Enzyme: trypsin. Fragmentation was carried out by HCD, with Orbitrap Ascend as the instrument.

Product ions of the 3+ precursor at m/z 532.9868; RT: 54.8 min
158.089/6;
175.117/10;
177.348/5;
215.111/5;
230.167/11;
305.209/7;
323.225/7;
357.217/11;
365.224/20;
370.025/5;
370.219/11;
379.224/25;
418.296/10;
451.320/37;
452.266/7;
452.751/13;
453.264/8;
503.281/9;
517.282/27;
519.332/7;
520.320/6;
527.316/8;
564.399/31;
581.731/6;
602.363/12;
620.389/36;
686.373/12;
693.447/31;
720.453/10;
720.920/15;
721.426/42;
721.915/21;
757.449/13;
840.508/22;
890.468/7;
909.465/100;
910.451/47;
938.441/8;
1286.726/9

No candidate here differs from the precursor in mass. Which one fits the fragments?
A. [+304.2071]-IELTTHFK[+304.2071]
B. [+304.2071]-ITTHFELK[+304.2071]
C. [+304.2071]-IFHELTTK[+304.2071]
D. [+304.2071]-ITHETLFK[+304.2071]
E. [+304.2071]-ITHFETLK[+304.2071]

Final answer: B, [+304.2071]-ITTHFELK[+304.2071].

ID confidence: 99%
Ion assignments:
- b4-H2O++, 370.219
- b4++, 379.224
- b1+, 418.296
- y1+, 451.320
- b6++, 517.282
- parent-NH3+++, 527.316
- y2+, 564.399
- b3+, 620.389
- y3+, 693.447
- b4+, 757.449
- y4+, 840.508